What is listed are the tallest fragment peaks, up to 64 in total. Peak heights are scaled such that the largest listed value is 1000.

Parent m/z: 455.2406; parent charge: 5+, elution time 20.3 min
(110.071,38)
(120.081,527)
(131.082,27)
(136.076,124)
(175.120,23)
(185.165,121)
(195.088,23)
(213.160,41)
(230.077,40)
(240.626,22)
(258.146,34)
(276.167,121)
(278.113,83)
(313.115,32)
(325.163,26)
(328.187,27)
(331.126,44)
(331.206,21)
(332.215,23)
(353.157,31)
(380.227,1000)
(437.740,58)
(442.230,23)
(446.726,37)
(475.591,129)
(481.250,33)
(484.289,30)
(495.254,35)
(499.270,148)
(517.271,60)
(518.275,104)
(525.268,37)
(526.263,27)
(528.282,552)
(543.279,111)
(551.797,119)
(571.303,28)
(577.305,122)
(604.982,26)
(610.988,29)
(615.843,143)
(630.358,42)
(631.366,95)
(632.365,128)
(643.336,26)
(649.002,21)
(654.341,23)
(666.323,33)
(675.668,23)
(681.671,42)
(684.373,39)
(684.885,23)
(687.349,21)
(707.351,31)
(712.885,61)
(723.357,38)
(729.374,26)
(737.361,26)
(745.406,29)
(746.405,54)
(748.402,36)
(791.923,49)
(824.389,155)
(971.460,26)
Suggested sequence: VIDNTFSAGHKIDDVRVETR (0.99)
Modified residues: none | Error: +2.6 ppm | Intensity explained: 72% | Bond coverage: 15 of 19 | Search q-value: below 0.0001 | Neutral mass: 2271.167 Da
Peak identities:
y6^2 380.227
y14^3 528.282
imm F 120.081
y13^3 499.270
y10^2 615.843
y12^3 475.591
y15^3 577.305
a2 185.165
y2 276.167
y9^2 551.797
b5 543.279
y12^2 712.885
y7^2 437.740
y14^2 791.923
int. DNT 331.126
b2 213.160
int. DN 230.077
y11^2 684.373
imm H 110.071
b5-18 525.268
y13^2 748.402
y8^2 495.254
int. DNT-18 313.115
int. SAGH 353.157
int. VRVE 484.289
y16^3 610.988
b3 328.187
y1 175.120
int. GH 195.088
b4 442.230
y17^3 649.002
y18^3 687.349

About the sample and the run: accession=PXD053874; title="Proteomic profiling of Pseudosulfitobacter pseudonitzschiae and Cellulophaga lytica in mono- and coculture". The study covers Cellulophaga lytica and Pseudosulfitobacter pseudonitzschiae. Sample details: material: cells from agar colonies; medium: RMAR agar (1.2% agar). The protease here was trypsin. Fragmentation by HCD; spectra measured on Orbitrap Exploris 480.